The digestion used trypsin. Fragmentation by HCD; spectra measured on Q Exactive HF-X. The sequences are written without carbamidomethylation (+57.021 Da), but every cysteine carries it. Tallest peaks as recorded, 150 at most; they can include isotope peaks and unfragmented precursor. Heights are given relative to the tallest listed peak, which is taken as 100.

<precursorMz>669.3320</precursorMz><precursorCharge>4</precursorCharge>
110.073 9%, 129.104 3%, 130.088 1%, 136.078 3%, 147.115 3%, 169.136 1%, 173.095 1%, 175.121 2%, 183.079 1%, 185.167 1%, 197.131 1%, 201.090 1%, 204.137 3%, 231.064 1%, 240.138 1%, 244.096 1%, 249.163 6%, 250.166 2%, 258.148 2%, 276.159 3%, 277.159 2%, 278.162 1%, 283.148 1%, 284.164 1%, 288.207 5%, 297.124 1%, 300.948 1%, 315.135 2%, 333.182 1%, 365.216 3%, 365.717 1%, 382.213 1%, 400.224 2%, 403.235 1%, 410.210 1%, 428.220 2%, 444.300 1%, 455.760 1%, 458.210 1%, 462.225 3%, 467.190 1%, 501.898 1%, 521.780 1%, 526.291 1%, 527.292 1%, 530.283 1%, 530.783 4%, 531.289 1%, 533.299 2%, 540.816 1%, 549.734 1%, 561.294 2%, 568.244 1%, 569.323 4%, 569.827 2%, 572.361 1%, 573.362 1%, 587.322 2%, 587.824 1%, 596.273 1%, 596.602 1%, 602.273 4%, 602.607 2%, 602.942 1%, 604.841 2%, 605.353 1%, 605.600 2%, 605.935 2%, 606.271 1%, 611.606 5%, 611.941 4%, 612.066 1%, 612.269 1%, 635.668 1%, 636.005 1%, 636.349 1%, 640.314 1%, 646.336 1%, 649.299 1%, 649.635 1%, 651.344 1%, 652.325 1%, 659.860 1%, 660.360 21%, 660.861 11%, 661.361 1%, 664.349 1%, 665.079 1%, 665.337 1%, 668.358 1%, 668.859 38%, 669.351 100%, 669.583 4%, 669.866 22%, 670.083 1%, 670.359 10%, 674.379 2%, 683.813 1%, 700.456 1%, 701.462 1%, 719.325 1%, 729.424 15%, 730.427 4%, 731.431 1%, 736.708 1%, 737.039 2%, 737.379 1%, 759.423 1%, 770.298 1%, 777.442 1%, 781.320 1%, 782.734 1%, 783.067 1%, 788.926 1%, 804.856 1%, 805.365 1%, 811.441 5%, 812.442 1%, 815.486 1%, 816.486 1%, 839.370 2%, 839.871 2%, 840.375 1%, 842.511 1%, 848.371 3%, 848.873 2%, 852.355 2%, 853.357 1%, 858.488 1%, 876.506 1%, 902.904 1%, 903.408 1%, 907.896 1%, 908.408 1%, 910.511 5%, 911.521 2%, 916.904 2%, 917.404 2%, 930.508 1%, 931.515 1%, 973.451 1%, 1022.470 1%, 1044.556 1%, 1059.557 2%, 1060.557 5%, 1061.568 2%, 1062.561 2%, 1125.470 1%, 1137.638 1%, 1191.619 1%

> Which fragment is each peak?
m/z 110.073: imm. H
m/z 129.104: y1-H2O
m/z 130.088: y1-NH3
m/z 147.115: y1
m/z 204.137: y2
m/z 231.064: b2
m/z 258.148: y5-H2O++
m/z 284.164: int(PVS)
m/z 333.182: y3
m/z 365.216: y7++
m/z 365.717: y7++ iso1
m/z 467.190: b4
m/z 526.291: y15+++
m/z 533.299: y5
m/z 549.734: b10++
m/z 568.244: b5
m/z 611.606: b17+++
m/z 611.941: b17+++ iso1
m/z 635.668: y18+++
m/z 636.005: y18+++ iso1
m/z 649.299: b18+++
m/z 649.635: b18+++ iso1
m/z 665.079: p-NH3++++
m/z 719.325: b13++
m/z 729.424: y7
m/z 730.427: y7 iso1
m/z 731.431: y7 iso2
m/z 736.708: y21+++
m/z 737.039: y21+++ iso1
m/z 737.379: y21+++ iso2
m/z 770.298: b7
m/z 788.926: y15++
m/z 804.856: b15++
m/z 839.370: b16-H2O++
m/z 839.871: b16-H2O++ iso1
m/z 840.375: b16-H2O++ iso2
m/z 842.511: y8
m/z 848.371: b16++
m/z 848.873: b16++ iso1
m/z 907.896: b17-H2O++
m/z 916.904: b17++
m/z 917.404: b17++ iso1
m/z 973.451: b18++

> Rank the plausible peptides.
* DDVHTSDGRDPELNGSHIPVSIEGK	99%
Probably co-isolated: GADAGLAFDGDGDR [z=2] - y1 175.121, b3 244.096, b4 315.135, y7 781.320, y8 852.355, y10 1022.470